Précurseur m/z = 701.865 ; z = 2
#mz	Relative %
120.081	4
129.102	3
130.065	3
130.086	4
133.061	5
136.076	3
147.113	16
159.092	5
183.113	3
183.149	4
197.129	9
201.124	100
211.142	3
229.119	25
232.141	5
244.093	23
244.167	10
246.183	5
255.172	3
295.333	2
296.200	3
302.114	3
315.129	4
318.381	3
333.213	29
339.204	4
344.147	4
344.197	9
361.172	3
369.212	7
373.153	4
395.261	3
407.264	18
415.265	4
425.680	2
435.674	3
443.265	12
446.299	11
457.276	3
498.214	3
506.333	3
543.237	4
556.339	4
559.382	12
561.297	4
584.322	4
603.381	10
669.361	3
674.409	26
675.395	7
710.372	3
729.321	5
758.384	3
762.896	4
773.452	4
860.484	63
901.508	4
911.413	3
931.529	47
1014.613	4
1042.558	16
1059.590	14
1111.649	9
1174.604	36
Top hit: DIDQAWDLISVK
How sure: firm
Close rivals: none
Modifications: none | Formula: C63H99N15O21 | Monoisotopic mass: 1401.7140 Da | Order not shown by the fragments: D1-I2
Annotated peaks: y1-H2O at 129.10 | y1-NH3 at 130.09 | y1 at 147.11 | immonium W at 159.09 | a2 at 201.12 | b2 at 229.12 | int DQ at 244.09 | y2 at 246.18 | int WD at 302.11 | int DQA at 315.13 | y3 at 333.21 | b3 at 344.15 | int AWD at 373.15 | y4 at 446.30 | b5 at 543.24 | y5 at 559.38 | y6 at 674.41 | b6 at 729.32 | y7 at 860.48 | y8 at 931.53 | y9-NH3 at 1042.56 | y9 at 1059.59 | y10 at 1174.60

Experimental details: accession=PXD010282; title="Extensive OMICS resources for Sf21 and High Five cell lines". Organisms in this study: Spodoptera frugiperda and Trichoplusia ni. Protease for the digest: trypsin. Fragment peaks have been charge-reduced to 1+ wherever their charge could be determined.